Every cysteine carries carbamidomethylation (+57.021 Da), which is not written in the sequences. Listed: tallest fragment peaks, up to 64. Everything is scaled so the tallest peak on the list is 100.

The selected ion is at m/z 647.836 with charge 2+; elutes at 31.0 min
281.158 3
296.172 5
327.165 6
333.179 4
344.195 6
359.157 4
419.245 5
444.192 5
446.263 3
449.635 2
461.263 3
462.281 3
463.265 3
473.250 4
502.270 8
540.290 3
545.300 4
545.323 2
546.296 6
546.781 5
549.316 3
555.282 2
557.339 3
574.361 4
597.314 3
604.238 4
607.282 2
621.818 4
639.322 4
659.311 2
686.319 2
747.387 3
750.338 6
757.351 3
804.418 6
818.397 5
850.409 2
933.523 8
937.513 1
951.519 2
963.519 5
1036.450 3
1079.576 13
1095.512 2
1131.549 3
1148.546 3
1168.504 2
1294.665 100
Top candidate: KSQFGSDVLEGK
Probability correct: 99%
Modifications: none; Chemical formula: C56H91N15O20; Intensity explained: 53%; Bonds covered: 7 of 11; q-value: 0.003; Protein: Leucine dehydrogenase (SAMN05444388_10660, A0A1M5PV76); Order taken from the database: K1-Q3, S6-D7, E10-G11
Marked peaks: 327.17 b3-NH3, 333.18 y3, 344.20 b3, 446.26 y4, 473.25 b4-H2O, 545.32 y5, 639.32 precursor-NH3 2+, 747.39 y7, 750.34 b7, 804.42 y8, 1131.55 b11-NH3, 1148.55 b11, 1294.67 precursor

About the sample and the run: Organism(s): Flavobacterium johnsoniae. Experimental condition: medium: CYE medium. Proteins were cut into peptides with trypsin. The instrument was timsTOF Pro.